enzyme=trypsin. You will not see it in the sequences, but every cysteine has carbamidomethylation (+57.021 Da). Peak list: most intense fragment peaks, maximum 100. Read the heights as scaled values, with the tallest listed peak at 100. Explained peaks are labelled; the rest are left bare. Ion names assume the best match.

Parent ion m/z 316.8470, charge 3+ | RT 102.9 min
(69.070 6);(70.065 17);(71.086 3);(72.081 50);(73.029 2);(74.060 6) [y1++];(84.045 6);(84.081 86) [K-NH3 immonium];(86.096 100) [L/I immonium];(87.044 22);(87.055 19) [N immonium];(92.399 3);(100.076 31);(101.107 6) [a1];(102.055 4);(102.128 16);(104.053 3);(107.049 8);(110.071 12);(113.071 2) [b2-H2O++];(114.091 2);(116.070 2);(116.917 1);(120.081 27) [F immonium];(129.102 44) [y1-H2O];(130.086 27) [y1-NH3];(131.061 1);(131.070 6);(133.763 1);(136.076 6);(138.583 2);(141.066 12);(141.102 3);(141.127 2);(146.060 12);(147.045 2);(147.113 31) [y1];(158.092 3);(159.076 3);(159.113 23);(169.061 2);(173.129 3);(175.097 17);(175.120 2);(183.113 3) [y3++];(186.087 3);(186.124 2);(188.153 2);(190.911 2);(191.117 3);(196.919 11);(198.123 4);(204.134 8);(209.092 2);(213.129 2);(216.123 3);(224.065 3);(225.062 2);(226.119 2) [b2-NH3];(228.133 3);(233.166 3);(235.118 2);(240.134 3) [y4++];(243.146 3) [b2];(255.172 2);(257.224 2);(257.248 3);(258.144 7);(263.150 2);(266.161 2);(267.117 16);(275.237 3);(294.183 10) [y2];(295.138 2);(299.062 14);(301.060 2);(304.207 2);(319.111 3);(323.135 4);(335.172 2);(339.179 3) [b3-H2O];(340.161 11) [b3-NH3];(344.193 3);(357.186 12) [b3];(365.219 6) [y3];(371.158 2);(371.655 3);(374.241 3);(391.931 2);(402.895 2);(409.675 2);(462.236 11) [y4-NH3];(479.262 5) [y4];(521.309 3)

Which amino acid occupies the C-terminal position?
Lysine [K].

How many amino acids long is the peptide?
Residues: 8.

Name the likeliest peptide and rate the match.
KNNLNAFK
Confidence: 98%